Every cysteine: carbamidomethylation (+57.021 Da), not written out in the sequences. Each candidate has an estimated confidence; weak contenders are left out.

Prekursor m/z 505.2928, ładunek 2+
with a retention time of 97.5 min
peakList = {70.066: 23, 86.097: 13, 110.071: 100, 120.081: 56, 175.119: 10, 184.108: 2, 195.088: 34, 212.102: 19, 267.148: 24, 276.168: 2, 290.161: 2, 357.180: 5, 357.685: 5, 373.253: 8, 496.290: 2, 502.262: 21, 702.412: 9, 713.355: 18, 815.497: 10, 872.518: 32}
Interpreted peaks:
m/z 175.12: y1
m/z 373.25: y3
m/z 702.41: y6
m/z 815.50: y7
m/z 872.52: y8
m/z 195.09: b2
m/z 290.16: b3-H2O
m/z 496.29: prec-H2O 2+
m/z 86.10: immonium L/I
m/z 110.07: immonium H
Candidate peptides:
* HGLTLDVVR 99%
Modified residues: none | Calculated mass: 1008.5716 Da | Precursor error: -0.6 ppm | Intensity explained: 56% | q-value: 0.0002 | From protein: Glycine cleavage system transcriptional repressor (PP_1236, Q88NH3) | Residues: 77-85 | Protein's organism: Pseudomonas putida | Observed mass: 1008.571 Da | Order not shown by the fragments: T4-D6

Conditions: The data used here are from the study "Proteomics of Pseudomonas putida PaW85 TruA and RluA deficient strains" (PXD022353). The origin of the sample is Pseudomonas putida KT2440. Experimental condition: strain: PaW85 (KT2440 isogenic); material: whole cells; genotype: rluA deletion; medium: M9 glucose + casamino acids; time: mid-log phase. Proteolysis: trypsin. MS used: LTQ Orbitrap XL.